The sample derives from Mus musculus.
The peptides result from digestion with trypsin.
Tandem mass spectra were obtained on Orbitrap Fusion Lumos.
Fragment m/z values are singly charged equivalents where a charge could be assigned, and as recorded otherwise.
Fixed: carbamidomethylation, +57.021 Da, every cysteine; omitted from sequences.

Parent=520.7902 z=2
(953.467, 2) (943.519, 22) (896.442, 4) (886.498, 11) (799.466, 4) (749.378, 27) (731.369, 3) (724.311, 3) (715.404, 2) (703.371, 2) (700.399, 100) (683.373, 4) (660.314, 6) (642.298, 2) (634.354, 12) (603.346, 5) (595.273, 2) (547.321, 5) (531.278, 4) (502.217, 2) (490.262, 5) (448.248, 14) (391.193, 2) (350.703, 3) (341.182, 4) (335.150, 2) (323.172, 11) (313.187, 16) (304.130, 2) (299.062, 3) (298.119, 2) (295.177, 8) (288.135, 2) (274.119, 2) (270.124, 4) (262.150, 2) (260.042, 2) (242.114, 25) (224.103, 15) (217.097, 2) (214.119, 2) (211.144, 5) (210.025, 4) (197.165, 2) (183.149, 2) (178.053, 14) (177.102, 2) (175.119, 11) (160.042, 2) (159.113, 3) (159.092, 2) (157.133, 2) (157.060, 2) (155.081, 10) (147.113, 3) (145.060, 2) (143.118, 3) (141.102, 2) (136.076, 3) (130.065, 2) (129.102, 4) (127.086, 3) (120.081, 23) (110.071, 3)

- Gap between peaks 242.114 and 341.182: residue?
  Spacing 99.068 -> valine (V), residue mass 99.068.

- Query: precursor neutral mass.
  By the relation M = (m/z − 1.00728) × 2, M is 1039.566 Da.

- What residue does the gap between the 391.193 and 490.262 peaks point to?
  Gap: 99.069 | Match: valine (V) | Residue mass: 99.068

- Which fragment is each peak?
  m/z 127.086: a2
m/z 145.060: internal GS
m/z 155.081: b2
m/z 175.119: y1
m/z 183.149: internal PI-28
m/z 211.144: internal PI
m/z 214.119: a3
m/z 224.103: b3-18
m/z 242.114: b3
m/z 313.187: a4
m/z 323.172: b4-18
m/z 341.182: b4
m/z 350.703: y6^2+
m/z 391.193: y3
m/z 490.262: y4
m/z 603.346: y5
m/z 683.373: y6-17
m/z 700.399: y6
m/z 799.466: y7
m/z 886.498: y8
m/z 943.519: y9

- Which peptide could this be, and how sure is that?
  1. PGSVPIVSER, secure

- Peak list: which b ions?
  b2, b3 and b4.

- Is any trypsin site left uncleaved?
  Zero.

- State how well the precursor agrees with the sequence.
  Taking 520.7904 as the calculated m/z, the error equals -0.3 ppm.

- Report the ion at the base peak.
  The ion observed at m/z 700.399 is y6. It represents the last 6 residues (PIVSER), charge 1+.